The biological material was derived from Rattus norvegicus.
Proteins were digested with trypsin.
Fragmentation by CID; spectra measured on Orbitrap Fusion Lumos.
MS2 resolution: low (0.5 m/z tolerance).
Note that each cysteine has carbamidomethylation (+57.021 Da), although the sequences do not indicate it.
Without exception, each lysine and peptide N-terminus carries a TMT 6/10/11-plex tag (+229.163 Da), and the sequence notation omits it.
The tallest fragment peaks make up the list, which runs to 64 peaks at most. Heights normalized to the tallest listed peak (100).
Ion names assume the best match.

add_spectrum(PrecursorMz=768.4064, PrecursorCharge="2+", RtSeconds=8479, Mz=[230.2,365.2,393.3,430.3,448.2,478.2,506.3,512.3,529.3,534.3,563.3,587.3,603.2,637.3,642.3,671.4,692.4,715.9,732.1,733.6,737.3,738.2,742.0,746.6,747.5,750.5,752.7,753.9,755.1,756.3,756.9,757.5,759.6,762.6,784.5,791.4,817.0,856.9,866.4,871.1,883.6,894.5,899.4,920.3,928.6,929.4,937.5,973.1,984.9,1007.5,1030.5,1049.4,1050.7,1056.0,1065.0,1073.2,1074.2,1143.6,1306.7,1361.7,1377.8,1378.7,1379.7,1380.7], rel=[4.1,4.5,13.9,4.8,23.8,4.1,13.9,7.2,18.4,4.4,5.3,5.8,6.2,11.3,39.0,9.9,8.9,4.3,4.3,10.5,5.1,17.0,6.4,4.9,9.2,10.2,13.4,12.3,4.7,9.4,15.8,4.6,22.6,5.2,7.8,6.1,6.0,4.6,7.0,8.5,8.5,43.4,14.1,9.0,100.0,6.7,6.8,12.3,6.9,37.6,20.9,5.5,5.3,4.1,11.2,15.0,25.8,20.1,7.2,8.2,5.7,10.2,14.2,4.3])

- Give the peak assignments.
  a1: 365.2
b1: 393.3
a2: 478.2
b2: 506.3
y4-NH3: 512.3
y4: 529.3
y9-H2O^2: 563.3
b3: 637.3
y5: 642.3
b4-H2O: 747.5
prec-H2O^2: 759.6
a5: 866.4
b5: 894.5
y7: 899.4
b6: 1007.5
y8: 1030.5
y9: 1143.6
b9: 1361.7

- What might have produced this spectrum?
    YLMQELPQER	99%

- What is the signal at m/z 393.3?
  The annotation at m/z 393.3 is b1, which stands for the first residue (Y), charge 1+.